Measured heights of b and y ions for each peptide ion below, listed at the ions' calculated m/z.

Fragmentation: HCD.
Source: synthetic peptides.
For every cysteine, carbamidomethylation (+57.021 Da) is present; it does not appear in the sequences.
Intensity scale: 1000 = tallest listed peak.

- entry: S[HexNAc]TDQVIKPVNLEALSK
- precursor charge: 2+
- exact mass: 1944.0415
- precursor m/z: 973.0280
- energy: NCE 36
m/z (Th) | height | ion
--- | --- | ---
147.113 | 120 | y1+
234.145 | 440 | y2+
347.229 | 160 | y3+
418.266 | 230 | y4+
485.782 | 20 | y9++
547.309 | 90 | y5+
549.830 | 50 | y10++
660.393 | 70 | y6+
719.935 | 50 | y13++
774.436 | 100 | y7+
777.448 | 50 | y14++
827.972 | 20 | y15++
873.504 | 30 | y8+
970.557 | 1000 | y9+
1098.652 | 410 | y10+
1211.736 | 310 | y11+
1310.804 | 80 | y12+
1438.863 | 20 | y13+
END

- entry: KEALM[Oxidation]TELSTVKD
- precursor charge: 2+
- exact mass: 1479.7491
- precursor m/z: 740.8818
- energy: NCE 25
m/z (Th) | height | ion
--- | --- | ---
262.140 | 1000 | y2+
361.208 | 125 | y3+
549.288 | 125 | y5+
674.363 | 125 | b12++
892.462 | 125 | y8+
932.476 | 125 | b8+
1039.498 | 125 | y9+
1120.555 | 250 | b10+
1219.624 | 750 | b11+
1223.619 | 250 | y11+
END

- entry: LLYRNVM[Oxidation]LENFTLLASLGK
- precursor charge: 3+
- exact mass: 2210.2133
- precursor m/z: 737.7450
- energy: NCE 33
m/z (Th) | height | ion
--- | --- | ---
147.113 | 210 | y1+
204.134 | 450 | y2+
227.175 | 420 | b2+
317.218 | 270 | y3+
380.229 | 210 | b6++
404.250 | 580 | y4+
453.747 | 660 | b7++
475.287 | 790 | y5+
510.289 | 100 | b8++
546.340 | 110 | b4+
574.810 | 130 | b9++
588.372 | 800 | y6+
631.832 | 140 | b10++
660.383 | 230 | b5+
701.456 | 720 | y7+
705.366 | 310 | b11++
755.890 | 70 | b12++
759.451 | 590 | b6+
802.503 | 990 | y8+
906.487 | 1000 | b7+
949.572 | 340 | y9+
993.030 | 240 | y17++
1019.571 | 360 | b8+
1049.572 | 70 | y18++
1063.615 | 560 | y10+
1148.613 | 470 | b9+
1192.657 | 120 | y11+
1262.656 | 230 | b10+
1305.741 | 100 | y12+
END

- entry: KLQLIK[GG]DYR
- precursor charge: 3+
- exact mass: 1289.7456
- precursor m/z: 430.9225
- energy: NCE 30
m/z (Th) | height | ion
--- | --- | ---
175.119 | 190 | y1+
227.108 | 10 | y3++
242.186 | 60 | b2+
298.710 | 20 | b5++
338.182 | 730 | y2+
348.177 | 100 | y4++
370.245 | 210 | b3+
404.719 | 100 | y5++
419.779 | 20 | b6++
453.209 | 1000 | y3+
461.261 | 30 | y6++
483.329 | 580 | b4+
581.833 | 20 | y8++
596.413 | 240 | b5+
695.347 | 690 | y4+
808.431 | 80 | y5+
921.515 | 50 | y6+
END

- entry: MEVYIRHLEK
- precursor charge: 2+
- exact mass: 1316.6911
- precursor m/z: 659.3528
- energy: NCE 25
m/z (Th) | height | ion
--- | --- | ---
147.113 | 230 | y1+
261.090 | 760 | b2+
276.155 | 280 | y2+
360.159 | 290 | b3+
389.239 | 160 | y3+
465.237 | 60 | b7++
479.777 | 150 | y7++
521.779 | 140 | b8++
523.222 | 170 | b4+
526.298 | 80 | y4+
529.311 | 970 | y8++
586.300 | 1000 | b9++
593.833 | 220 | y9++
636.306 | 70 | b5+
682.399 | 360 | y5+
792.407 | 160 | b6+
795.484 | 250 | y6+
929.466 | 200 | b7+
958.547 | 550 | y7+
1042.550 | 400 | b8+
1057.615 | 380 | y8+
1171.593 | 380 | b9+
1186.658 | 100 | y9+
END

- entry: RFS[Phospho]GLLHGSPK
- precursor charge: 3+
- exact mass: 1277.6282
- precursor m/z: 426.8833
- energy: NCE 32
m/z (Th) | height | ion
--- | --- | ---
147.113 | 330 | y1+
244.166 | 680 | y2+
263.143 | 1000 | y5++
304.177 | 250 | b2+
319.685 | 140 | y6++
331.198 | 210 | y3+
388.219 | 580 | y4+
404.737 | 20 | y8++
446.215 | 80 | b7++
471.175 | 30 | b3+
474.726 | 200 | b8++
518.242 | 110 | b9++
525.278 | 720 | y5+
528.197 | 70 | b4+
638.362 | 200 | y6+
641.281 | 380 | b5+
754.365 | 290 | b6+
END

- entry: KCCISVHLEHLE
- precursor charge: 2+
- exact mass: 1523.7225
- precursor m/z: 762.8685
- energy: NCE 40
m/z (Th) | height | ion
--- | --- | ---
148.060 | 500 | y1+
261.145 | 454 | y2+
289.133 | 409 | b2+
398.203 | 1000 | y3+
443.207 | 500 | b7++
449.164 | 91 | b3+
499.749 | 91 | b8++
527.246 | 318 | y4+
562.248 | 91 | b4+
564.270 | 136 | b9++
618.806 | 91 | y10++
640.330 | 227 | y5+
649.280 | 136 | b5+
748.348 | 409 | b6+
777.389 | 364 | y6+
885.407 | 273 | b7+
963.489 | 182 | y8+
998.491 | 182 | b8+
1076.573 | 45 | y9+
1127.534 | 227 | b9+
1236.604 | 45 | y10+
END

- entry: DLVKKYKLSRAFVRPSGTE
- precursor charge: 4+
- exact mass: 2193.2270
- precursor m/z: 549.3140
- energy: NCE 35
m/z (Th) | height | ion
--- | --- | ---
148.060 | 962 | y1+
229.118 | 538 | b2+
249.108 | 100 | y2+
328.187 | 38 | b3+
438.271 | 125 | b7++
537.626 | 50 | y14+++
569.014 | 50 | b14+++
580.325 | 288 | y15+++
603.815 | 213 | y11++
623.023 | 750 | y16+++
630.375 | 88 | b16+++
649.383 | 288 | b17+++
656.046 | 1000 | y17+++
660.357 | 675 | y12++
683.065 | 538 | b18+++
724.404 | 488 | y13++
725.432 | 100 | b12++
747.440 | 62 | b6+
774.967 | 50 | b13++
805.936 | 587 | y14++
869.984 | 850 | y15++
901.544 | 62 | b15++
934.031 | 75 | y16++
END

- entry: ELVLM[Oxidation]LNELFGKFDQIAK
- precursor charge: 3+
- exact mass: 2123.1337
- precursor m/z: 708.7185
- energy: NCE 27
m/z (Th) | height | ion
--- | --- | ---
147.113 | 72 | y1+
218.150 | 58 | y2+
243.134 | 391 | b2+
342.202 | 159 | b3+
453.756 | 43 | y8++
455.286 | 29 | b4+
459.293 | 43 | y4+
527.290 | 72 | y9++
574.320 | 43 | y5+
583.832 | 43 | y10++
602.322 | 29 | b5+
648.353 | 43 | y11++
705.375 | 275 | y12++
721.388 | 43 | y6+
761.917 | 638 | y13++
835.435 | 928 | y14++
891.977 | 1000 | y15++
897.461 | 29 | b15++
906.504 | 58 | y8+
941.511 | 478 | y16++
958.491 | 58 | b8+
1053.573 | 43 | y9+
END

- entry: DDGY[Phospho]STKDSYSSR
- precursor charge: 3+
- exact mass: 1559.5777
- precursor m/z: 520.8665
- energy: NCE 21
m/z (Th) | height | ion
--- | --- | ---
231.061 | 220 | b2+
288.083 | 20 | b3+
349.183 | 120 | y3+
357.656 | 10 | y6++
421.704 | 30 | y7++
424.147 | 50 | b7++
472.228 | 40 | y8++
481.661 | 40 | b8++
512.246 | 100 | y4+
515.744 | 150 | y9++
525.177 | 20 | b9++
531.112 | 30 | b4+
599.278 | 50 | y5+
637.258 | 100 | y10++
665.769 | 1000 | y11++
714.305 | 100 | y6+
723.283 | 60 | y12++
END

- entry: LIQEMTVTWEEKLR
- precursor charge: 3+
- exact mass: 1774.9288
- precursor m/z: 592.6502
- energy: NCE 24
m/z (Th) | height | ion
--- | --- | ---
175.119 | 20 | y1+
227.175 | 160 | b2+
355.234 | 40 | b3+
481.259 | 30 | y7++
484.277 | 10 | b4+
530.793 | 30 | y8++
545.341 | 10 | y4+
581.317 | 90 | y9++
646.837 | 120 | y10++
674.383 | 10 | y5+
711.358 | 280 | y11++
775.388 | 1000 | y12++
831.930 | 90 | y13++
860.462 | 30 | y6+
961.510 | 50 | y7+
END

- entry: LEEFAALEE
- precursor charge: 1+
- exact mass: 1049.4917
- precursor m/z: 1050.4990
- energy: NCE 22
m/z (Th) | height | ion
--- | --- | ---
243.134 | 50 | b2+
277.103 | 40 | y2+
372.177 | 90 | b3+
390.187 | 60 | y3+
461.224 | 90 | y4+
519.245 | 60 | b4+
532.261 | 250 | y5+
590.282 | 270 | b5+
661.319 | 1000 | b6+
679.330 | 60 | y6+
774.403 | 770 | b7+
903.446 | 530 | b8+
END